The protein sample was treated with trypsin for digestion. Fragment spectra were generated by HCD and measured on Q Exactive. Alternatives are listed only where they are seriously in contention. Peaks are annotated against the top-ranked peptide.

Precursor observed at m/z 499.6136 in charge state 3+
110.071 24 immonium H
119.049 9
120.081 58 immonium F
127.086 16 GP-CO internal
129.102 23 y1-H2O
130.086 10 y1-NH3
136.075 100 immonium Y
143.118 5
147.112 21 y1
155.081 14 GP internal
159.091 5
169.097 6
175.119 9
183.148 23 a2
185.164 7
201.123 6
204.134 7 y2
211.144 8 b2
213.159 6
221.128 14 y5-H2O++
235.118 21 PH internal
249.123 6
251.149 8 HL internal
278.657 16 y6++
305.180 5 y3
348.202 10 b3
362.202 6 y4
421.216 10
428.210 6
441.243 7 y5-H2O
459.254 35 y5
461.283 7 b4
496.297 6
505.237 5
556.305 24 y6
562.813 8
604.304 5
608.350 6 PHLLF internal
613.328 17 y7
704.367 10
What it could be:
1. LPHLLFYGPPGTGK, confident
PTMs: none
Chemical formula: C73H109N17O17
Calculated mass: 1495.8187 Da
Matched intensity: 81%
Bonds covered: 10 of 13
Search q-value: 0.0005
Source protein: Replication factor C subunit 3 (DASC09_035410, A0AAV5QNL4)
Measured neutral mass: 1495.819 Da